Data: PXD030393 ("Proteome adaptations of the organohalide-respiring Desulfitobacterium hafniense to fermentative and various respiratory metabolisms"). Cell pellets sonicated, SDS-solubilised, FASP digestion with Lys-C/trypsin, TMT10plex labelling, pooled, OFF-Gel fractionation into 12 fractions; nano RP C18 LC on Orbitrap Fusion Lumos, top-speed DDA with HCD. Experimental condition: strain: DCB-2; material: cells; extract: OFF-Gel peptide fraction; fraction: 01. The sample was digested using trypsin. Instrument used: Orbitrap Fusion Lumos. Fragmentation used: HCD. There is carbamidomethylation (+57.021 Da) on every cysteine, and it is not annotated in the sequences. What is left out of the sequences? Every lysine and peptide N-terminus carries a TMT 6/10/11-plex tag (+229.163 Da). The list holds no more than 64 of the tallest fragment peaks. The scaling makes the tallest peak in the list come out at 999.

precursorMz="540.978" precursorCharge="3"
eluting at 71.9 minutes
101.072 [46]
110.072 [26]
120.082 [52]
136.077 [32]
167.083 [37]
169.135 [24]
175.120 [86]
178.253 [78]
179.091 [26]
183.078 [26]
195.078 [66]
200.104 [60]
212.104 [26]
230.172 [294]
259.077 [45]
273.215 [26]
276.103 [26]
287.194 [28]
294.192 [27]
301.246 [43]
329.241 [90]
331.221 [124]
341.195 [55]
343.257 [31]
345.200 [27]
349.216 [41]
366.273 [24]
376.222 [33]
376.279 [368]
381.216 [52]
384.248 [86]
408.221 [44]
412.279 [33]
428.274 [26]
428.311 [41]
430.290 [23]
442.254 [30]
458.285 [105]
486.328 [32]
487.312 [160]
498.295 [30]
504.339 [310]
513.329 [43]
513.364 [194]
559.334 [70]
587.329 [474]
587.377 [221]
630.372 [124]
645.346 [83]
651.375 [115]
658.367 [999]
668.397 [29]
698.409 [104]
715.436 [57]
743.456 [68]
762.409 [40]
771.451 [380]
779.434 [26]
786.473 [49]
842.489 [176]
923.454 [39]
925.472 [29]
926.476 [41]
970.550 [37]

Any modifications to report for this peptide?
Yes, the following: oxidation on M8.

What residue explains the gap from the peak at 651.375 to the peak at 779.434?
The interval measures 128.059 and matches glutamine (Q), residue mass 128.059.

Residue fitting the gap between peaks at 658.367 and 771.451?
Gap 113.084: leucine or isoleucine (L/I), residue mass 113.084.

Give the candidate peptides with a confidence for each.
VEEAIAQM[Oxidation]QK
Reliability: 99%

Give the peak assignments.
101.072	imm(Q)
200.104	AQ internal
230.172	tag ion
276.103	QM[Oxidation] internal
301.246	a1
329.241	b1
376.279	y1
430.290	a2
458.285	b2
486.328	y2-H2O
487.312	y2-NH3
504.339	y2
559.334	a3
587.329	b3
587.377	y3-CH4SO
630.372	a4
651.375	y3
658.367	b4
715.436	y4-CH4SO
743.456	a5
762.409	y4-NH3
771.451	b5
779.434	y4
786.473	y5-CH4SO
842.489	b6
970.550	b7

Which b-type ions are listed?
b1, b2, b3, b4, b5, b6 and b7.

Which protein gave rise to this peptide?
Methyl-accepting chemotaxis sensory transducer (Dhaf_3136, B8G098), residues 463 to 472.